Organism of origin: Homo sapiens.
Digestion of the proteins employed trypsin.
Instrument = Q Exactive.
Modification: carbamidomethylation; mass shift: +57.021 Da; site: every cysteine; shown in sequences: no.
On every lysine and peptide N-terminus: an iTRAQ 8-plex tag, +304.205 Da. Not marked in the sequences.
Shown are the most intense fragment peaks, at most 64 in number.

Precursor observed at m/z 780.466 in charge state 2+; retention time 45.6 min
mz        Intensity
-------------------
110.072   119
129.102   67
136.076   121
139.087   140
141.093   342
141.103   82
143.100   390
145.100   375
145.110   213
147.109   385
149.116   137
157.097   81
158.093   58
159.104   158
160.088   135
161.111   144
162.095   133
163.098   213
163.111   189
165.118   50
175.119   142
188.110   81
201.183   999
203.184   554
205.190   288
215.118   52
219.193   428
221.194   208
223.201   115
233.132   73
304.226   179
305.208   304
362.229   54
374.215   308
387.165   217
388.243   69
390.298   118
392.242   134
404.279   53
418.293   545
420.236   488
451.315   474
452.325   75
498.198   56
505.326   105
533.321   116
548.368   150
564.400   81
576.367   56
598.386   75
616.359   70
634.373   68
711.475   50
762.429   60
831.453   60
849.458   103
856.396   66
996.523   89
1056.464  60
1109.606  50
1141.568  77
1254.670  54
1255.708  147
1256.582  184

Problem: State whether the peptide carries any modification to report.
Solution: Modifications to report: none.

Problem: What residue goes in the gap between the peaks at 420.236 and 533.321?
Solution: The match is leucine or isoleucine (L/I): gap 113.085, residue mass 113.084.

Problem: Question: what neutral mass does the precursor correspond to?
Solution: Evaluating 2 × (m/z − 1.00728) gives 1558.917 Da.

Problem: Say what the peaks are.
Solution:
  451.32 y(1) +K
  564.40 y(2) +L
  711.48 y(3) +F
  420.24 b(1) +D
  533.32 b(2) +L
  634.37 b(3) +T
  849.46 b(5) +SQ
  996.52 b(6) +F
  1109.61 b(7) +L
  616.36 b(3)-H2O
  831.45 b(5)-H2O
  392.24 a(1)
  505.33 a(2)

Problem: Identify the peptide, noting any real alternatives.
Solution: DLTSQFLK
Confidence: 98%
Likely interfering peptide: SLAEGYFDAAGR/2 at m/z 780.90, with y(1) 175.12, y(4) 374.22, b(3) 576.37, b(5) 762.43, y(8) 856.40, y(10) 1056.46